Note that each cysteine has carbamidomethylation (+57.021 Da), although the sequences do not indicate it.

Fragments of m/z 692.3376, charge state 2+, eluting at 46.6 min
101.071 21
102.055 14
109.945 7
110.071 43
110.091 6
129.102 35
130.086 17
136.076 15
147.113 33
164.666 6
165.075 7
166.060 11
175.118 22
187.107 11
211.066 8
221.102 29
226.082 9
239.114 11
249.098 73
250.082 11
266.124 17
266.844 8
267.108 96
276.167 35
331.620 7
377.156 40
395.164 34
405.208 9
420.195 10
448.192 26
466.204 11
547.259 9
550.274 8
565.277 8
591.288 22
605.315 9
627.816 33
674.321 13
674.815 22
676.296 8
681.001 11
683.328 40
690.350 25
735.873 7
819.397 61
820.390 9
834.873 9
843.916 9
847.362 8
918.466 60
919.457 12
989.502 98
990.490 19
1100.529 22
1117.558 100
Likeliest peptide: EHQAVEVWETR
Reliability: very high, 99%
Theoretical neutral mass: 1382.6579 Da
Explained intensity: 73%
Cleavages seen: 10 of 10
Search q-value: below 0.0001
Measured neutral mass: 1382.661 Da
Order not fixed by the main ion series: none
Matched peaks:
mz,ion
1117.558,y9
989.502,y8
267.108,b2
249.098,b2-H2O
819.397,y6
918.466,y7
110.071,immonium H
683.328,precursor-H2O++
377.156,b3-H2O
276.167,y2
395.164,b3
627.816,y10++
448.192,b4-H2O
690.350,y5
175.118,y1
1100.529,y9-NH3
591.288,y4
101.071,immonium Q
266.124,internal-HQ
102.055,a1
239.114,a2
466.204,b4
547.259,b5-H2O
405.208,y3
550.274,y9-H2O++
565.277,b5
676.296,b6-H2O

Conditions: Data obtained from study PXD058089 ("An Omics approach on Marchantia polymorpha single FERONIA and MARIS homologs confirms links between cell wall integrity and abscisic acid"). The analysed material came from Marchantia polymorpha. Digested with trypsin. MS2 spectra: HCD, acquired on Q Exactive Plus.